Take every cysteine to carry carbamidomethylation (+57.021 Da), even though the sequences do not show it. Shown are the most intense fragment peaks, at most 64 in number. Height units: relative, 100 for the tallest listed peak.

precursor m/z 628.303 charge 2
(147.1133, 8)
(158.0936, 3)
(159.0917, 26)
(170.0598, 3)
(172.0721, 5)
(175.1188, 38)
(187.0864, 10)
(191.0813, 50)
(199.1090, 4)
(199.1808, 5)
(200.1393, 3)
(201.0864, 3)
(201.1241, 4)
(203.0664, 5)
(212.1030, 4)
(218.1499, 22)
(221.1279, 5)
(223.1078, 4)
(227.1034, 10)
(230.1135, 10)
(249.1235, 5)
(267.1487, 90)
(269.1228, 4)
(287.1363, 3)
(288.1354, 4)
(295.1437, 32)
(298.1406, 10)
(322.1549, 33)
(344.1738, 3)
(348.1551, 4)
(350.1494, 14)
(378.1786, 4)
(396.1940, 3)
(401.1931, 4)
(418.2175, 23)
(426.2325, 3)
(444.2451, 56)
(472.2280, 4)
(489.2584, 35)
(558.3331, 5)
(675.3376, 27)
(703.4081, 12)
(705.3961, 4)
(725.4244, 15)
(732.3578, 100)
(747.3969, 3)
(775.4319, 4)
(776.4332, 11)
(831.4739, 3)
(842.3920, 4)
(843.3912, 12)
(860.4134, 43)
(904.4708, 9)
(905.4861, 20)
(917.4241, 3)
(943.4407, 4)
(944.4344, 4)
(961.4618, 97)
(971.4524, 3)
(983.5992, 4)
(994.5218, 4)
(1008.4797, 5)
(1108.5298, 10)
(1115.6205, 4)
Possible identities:
1) FFTQGWAGWR - 0.99
Chemical formula: C62H78N16O13; Monoisotopic mass: 1254.5934 Da; Explained intensity: 61%; Measured neutral mass: 1254.591 Da
Fragment ions:
(147.1133, 8) "?"
(158.0936, 3) "y1-NH3"
(159.0917, 26) "imm. W"
(170.0598, 3) "?"
(172.0721, 5) "?"
(175.1188, 38) "y1"
(187.0864, 10) "?"
(191.0813, 50) "?"
(199.1090, 4) "?"
(199.1808, 5) "?"
(200.1393, 3) "?"
(201.0864, 3) "?"
(201.1241, 4) "?"
(203.0664, 5) "?"
(212.1030, 4) "int TQ-H2O"
(218.1499, 22) "?"
(221.1279, 5) "int FT-CO"
(223.1078, 4) "?"
(227.1034, 10) "?"
(230.1135, 10) "int TQ"
(249.1235, 5) "int FT"
(267.1487, 90) "a2"
(269.1228, 4) "int TQG-H2O"
(287.1363, 3) "int TQG"
(288.1354, 4) "?"
(295.1437, 32) "b2"
(298.1406, 10) "?"
(322.1549, 33) "?"
(344.1738, 3) "y2-NH3"
(348.1551, 4) "?"
(350.1494, 14) "?"
(378.1786, 4) "b3-H2O"
(396.1940, 3) "b3"
(401.1931, 4) "y3-NH3"
(418.2175, 23) "y3"
(426.2325, 3) "?"
(444.2451, 56) "?"
(472.2280, 4) "y4-NH3"
(489.2584, 35) "y4"
(558.3331, 5) "?"
(675.3376, 27) "y5"
(703.4081, 12) "?"
(705.3961, 4) "?"
(725.4244, 15) "?"
(732.3578, 100) "y6"
(747.3969, 3) "?"
(775.4319, 4) "?"
(776.4332, 11) "?"
(831.4739, 3) "?"
(842.3920, 4) "?"
(843.3912, 12) "y7-NH3"
(860.4134, 43) "y7"
(904.4708, 9) "?"
(905.4861, 20) "?"
(917.4241, 3) "?"
(943.4407, 4) "?"
(944.4344, 4) "y8-NH3"
(961.4618, 97) "y8"
(971.4524, 3) "?"
(983.5992, 4) "?"
(994.5218, 4) "?"
(1008.4797, 5) "?"
(1108.5298, 10) "y9"
(1115.6205, 4) "?"

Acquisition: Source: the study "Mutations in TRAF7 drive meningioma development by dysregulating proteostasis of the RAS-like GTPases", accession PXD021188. Sample origin: Homo sapiens. Conditions of this sample: material: primary meningeal cells; extract: tryptic digest, total proteome. Digestion protease: trypsin. The instrument in this experiment was Q Exactive HF.